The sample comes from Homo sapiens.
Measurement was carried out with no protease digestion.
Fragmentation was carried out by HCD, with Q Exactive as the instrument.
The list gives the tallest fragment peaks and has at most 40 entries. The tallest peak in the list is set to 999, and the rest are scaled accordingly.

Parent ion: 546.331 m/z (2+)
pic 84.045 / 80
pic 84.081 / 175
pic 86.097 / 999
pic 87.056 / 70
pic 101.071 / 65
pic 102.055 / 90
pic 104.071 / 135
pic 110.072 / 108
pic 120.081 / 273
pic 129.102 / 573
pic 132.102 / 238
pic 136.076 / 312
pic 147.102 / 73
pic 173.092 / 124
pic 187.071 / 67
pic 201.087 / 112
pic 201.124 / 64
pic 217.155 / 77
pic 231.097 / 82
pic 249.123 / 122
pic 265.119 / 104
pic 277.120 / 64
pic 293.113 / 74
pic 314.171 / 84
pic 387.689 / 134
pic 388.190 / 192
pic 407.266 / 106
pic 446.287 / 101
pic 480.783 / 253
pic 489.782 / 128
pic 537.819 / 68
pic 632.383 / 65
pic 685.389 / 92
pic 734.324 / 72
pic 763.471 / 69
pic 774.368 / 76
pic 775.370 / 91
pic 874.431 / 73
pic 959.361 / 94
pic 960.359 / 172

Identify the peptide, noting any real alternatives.
AEKLKDFKI (0.90)

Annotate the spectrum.
132.10 is y1 +I, 407.27 is y3 +FK, 763.47 is y6 +LKD, 446.29 is y7^2 +K, 201.09 is b2 +AE, 685.39 is b6, 480.78 is b8^2 +FK, 632.38 is y5-18, 173.09 is a2, 537.82 is p-17^2, 84.05 is imm. E-18, 84.08 is imm. K-17, 86.10 is imm. L/I, 102.06 is imm. E, 120.08 is imm. F

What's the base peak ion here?
The peak at m/z 86.097 comes from imm. L/I, that is, the immonium ion of leucine or isoleucine.